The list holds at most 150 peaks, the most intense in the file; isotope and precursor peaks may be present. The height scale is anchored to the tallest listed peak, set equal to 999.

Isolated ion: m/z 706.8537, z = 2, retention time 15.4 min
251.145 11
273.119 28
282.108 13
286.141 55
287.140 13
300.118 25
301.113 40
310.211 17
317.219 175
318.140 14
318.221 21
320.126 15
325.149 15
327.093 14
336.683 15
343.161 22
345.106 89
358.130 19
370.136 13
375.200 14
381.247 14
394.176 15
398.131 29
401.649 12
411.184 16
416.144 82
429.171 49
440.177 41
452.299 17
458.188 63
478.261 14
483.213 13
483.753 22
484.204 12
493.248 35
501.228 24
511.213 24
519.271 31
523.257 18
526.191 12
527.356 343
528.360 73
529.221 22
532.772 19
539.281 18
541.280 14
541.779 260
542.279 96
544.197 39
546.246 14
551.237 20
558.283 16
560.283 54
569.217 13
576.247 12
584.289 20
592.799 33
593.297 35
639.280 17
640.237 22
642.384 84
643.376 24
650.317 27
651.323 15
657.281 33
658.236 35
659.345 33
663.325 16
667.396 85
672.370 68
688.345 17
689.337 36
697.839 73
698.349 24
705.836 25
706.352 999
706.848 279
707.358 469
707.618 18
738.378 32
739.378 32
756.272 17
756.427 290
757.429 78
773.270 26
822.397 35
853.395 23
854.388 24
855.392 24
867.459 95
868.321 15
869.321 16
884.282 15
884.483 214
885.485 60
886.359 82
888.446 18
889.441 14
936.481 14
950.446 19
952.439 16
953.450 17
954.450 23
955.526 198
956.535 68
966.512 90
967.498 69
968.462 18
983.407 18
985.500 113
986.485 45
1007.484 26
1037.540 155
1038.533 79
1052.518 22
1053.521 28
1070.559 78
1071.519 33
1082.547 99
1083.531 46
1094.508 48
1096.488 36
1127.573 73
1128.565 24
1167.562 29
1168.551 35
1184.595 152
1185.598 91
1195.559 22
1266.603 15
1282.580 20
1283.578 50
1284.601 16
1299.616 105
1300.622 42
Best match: LDGGDAQNDPIVAK
Confidence: 99%
Alternatives: n/a
Elemental formula: C59H97N17O23; Calculated monoisotopic mass: 1411.6943 Da; Error: -1.0 ppm; Cleavages seen: 13 of 13; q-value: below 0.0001; Observed mass: 1411.693 Da
Identified fragments: [(286.141, "b3"), (301.113, "internal GGDA"), (310.211, "internal PIV"), (317.219, "y3"), (318.221, "y3 iso1"), (325.149, "b4-18"), (343.161, "b4"), (345.106, "internal DGGD"), (381.247, "internal PIVA"), (429.171, "internal DAQN"), (440.177, "b5-18"), (458.188, "b5"), (478.261, "y9^2"), (501.228, "a6"), (511.213, "b6-18"), (527.356, "y5"), (528.360, "y5 iso1"), (529.221, "b6"), (584.289, "y12-17^2"), (592.799, "y12^2"), (593.297, "y12^2 iso1"), (639.280, "b7-18"), (642.384, "y6"), (650.317, "y13^2"), (657.281, "b7"), (697.839, "precursor-18^2"), (698.349, "precursor-17^2"), (756.427, "y7"), (757.429, "y7 iso1"), (867.459, "y8-17"), (869.321, "b9-17"), (884.483, "y8"), (885.485, "y8 iso1"), (886.359, "b9"), (955.526, "y9"), (956.535, "y9 iso1"), (983.407, "b10"), (1053.521, "y10-17"), (1070.559, "y10"), (1096.488, "b11"), (1127.573, "y11"), (1167.562, "y12-17"), (1184.595, "y12"), (1185.598, "y12 iso1"), (1195.559, "b12"), (1266.603, "b13"), (1282.580, "y13-17"), (1299.616, "y13"), (1300.622, "y13 iso1")]

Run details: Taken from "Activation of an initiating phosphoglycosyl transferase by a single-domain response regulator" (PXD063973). Species: Myxococcus xanthus DK 1622. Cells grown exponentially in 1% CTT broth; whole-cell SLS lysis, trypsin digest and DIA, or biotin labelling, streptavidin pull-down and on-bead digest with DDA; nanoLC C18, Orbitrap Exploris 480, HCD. Sample conditions: strain: DK1622 background; material: cells. Enzyme used for proteolysis: trypsin. Mass spectrometer Orbitrap Exploris 480, fragmentation HCD.